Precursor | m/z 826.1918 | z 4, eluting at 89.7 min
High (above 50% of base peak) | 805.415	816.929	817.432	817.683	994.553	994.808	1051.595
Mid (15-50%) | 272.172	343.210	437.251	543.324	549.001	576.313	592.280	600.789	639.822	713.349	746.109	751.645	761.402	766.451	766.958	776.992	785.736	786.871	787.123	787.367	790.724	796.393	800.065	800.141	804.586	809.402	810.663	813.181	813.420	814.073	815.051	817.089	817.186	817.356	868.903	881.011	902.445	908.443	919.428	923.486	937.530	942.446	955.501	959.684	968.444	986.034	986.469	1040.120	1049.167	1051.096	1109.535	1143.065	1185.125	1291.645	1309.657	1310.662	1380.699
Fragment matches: b4 = 437.251 | y15(3+) = 549.001 | y5 = 576.313 | b11-NH3(2+) = 592.280 | b11(2+) = 600.789 | y14(2+) = 766.451 | y14(2+) iso1 = 766.958 | y8 = 805.415 | y17(2+) = 937.530 | b17-NH3(2+) = 942.446 | y26(3+) = 955.501 | b9-NH3 = 968.444 | y18-NH3(2+) = 986.034 | y18(2+) = 994.553 | y19(2+) = 1051.096 | y19(2+) iso1 = 1051.595
Putative peptide: SIVHPSYNSNTLNNDIMLIKLKSAASLNSR selected as M+1
Est. probability: 65%
Runners-up: SIVHPSYN[+0.9840]SNTLNNDIMLIKLKSAASLNSR (15%)
Either deamidation, or the instrument picked a heavier isotope.

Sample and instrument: The biological material was derived from Mus musculus. Sample conditions: strain: mouse embryonic stem cells; material: nuclear extract; treatment: DSSO cross-linking; extract: anti-ARID1A immunoprecipitation, high-pH reversed-phase fractionated. Proteolysis was carried out with trypsin. For these measurements the instrument was Orbitrap Fusion Lumos and fragmentation was done by CID.